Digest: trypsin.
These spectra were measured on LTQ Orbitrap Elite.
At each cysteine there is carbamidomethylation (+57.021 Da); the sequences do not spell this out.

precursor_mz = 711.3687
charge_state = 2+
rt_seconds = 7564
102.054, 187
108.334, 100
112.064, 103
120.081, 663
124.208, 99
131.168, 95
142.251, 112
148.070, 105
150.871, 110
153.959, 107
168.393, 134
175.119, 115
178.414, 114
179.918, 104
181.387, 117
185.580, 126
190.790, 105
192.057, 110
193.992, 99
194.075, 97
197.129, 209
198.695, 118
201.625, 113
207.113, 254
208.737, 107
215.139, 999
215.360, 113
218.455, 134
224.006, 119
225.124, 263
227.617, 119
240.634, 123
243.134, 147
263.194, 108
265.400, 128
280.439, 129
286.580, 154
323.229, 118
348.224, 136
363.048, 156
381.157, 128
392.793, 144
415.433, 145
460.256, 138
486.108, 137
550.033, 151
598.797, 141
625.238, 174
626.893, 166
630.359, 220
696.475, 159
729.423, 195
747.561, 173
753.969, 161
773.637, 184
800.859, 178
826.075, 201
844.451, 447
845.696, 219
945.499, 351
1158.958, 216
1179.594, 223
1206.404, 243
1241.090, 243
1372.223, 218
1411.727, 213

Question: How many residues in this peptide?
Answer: The peptide has 12 residues.

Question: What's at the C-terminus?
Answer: Arginine (R)

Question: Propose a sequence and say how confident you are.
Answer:
1) ELSFTDVEIVNR, probability 0.99

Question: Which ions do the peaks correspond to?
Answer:
  215.139 a2
  120.081 imm F
  844.451 y7
  945.499 y8
  225.124 b2-18
  1179.594 y10
  630.359 y5
  729.423 y6
  102.054 a1
  243.134 b2
  175.119 y1

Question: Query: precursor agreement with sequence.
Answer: The calculated m/z is 711.3672, so the error is +2.1 ppm.

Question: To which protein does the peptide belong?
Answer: Metalloendopeptidase (MGAL_10B038792, A0A8B6CNH6), residues 289 to 300.

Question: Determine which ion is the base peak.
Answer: The peak at m/z 215.139 is the ion a2, which here means the first 2 residues (EL), charge 1+, minus CO.

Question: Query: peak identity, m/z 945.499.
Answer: m/z 945.499 is due to y8, that is, the last 8 residues (TDVEIVNR), charge 1+.